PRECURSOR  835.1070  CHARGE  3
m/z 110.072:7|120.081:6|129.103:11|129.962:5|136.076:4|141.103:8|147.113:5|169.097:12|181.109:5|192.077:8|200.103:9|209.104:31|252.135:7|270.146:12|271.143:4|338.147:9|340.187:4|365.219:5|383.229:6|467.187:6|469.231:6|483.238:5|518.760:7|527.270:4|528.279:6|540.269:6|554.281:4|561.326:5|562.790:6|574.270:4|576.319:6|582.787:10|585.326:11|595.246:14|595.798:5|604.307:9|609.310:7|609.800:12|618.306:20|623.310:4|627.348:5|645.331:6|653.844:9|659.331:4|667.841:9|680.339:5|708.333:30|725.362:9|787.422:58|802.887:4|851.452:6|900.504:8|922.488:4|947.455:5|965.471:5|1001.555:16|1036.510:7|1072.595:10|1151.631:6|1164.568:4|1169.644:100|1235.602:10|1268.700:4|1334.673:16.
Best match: AHEEQLKEAQAVPATLPELEATK
Confidence: 99%
Formula: C109H179N29O38
Mass error: +1.0 ppm
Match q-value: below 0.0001
Protein: Plectin (PLEC, Q15149)
Protein positions: 1244-1266
Precursor neutral mass: 2502.299 Da
Residues the ladder does not order: A1-H2, K7-E8, P17-E18, L19-T22
Ions assigned: 110.072 [imm. H]; 129.103 [y1-H2O]; 141.103 [int(PA-CO)]; 147.113 [y1]; 169.097 [int(PA)]; 181.109 [a2]; 200.103 [int(AQ)]; 209.104 [b2]; 252.135 [int(PAT-H2O)]; 270.146 [int(PAT)]; 271.143 [int(AQA)]; 338.147 [b3]; 340.187 [int(LPE)]; 383.229 [int(PATL)]; 467.187 [b4]; 469.231 [int(PELE)]; 483.238 [b8++]; 518.760 [b9++]; 540.269 [int(PELEA)]; 561.326 [y5]; 574.270 [b10-NH3++]; 576.319 [y11-H2O++]; 582.787 [b10++]; 585.326 [y11++]; 595.246 [b5]; 618.306 [b11++]; 659.331 [b12-NH3++]; 667.841 [b12++]; 680.339 [a6]; 708.333 [b6]; 787.422 [y7]; 900.504 [y8]; 947.455 [b8-H2O]; 965.471 [b8]; 1001.555 [y9]; 1036.510 [b9]; 1072.595 [y10]; 1151.631 [y11-H2O]; 1164.568 [b10]; 1169.644 [y11]; 1235.602 [b11]; 1334.673 [b12]

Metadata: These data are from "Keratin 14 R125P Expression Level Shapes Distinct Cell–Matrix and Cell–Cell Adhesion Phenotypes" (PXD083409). Sample species: Homo sapiens. Sample conditions: material: integrin adhesion complexes from keratinocytes; time: 72 h culture; extract: DTBP-crosslinked integrin adhesion complex isolation, in-gel trypsin digestion. Protease used: trypsin. The spectra were recorded on Q Exactive HF.